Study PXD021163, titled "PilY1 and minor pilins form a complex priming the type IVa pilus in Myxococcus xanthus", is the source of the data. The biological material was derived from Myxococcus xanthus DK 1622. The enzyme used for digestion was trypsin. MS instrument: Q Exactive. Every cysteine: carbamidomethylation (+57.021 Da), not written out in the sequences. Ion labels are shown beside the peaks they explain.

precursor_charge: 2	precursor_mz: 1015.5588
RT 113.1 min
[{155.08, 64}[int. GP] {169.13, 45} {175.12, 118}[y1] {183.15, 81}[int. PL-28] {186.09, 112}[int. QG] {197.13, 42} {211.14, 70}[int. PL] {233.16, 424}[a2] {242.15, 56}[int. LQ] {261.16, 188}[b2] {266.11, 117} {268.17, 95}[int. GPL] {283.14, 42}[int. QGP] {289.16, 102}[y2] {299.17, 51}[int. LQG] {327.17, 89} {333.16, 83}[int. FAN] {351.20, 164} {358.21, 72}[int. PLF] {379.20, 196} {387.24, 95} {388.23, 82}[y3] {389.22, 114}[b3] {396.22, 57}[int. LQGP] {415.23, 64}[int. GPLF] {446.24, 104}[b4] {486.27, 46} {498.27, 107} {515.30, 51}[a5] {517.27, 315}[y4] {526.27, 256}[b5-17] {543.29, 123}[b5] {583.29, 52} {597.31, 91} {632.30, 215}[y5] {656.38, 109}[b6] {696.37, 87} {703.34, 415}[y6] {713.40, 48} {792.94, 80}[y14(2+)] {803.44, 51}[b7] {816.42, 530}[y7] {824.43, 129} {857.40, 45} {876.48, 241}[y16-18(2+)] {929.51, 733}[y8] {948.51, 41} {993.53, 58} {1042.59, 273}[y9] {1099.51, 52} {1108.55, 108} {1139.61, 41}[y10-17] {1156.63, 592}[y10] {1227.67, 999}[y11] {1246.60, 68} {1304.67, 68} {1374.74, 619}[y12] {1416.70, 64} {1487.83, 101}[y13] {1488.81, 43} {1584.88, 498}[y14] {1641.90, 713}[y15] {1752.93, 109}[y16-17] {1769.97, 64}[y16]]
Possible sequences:
  FLQGPLFANIILADEVNR	confident
Formula: C94H148N24O26; Mass error: +1.7 ppm; Share of listed intensity explained: 83%; Cleavages seen: 16 of 17; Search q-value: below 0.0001; Precursor neutral mass: 2029.103 Da; Stretches of unproven order: F1-L2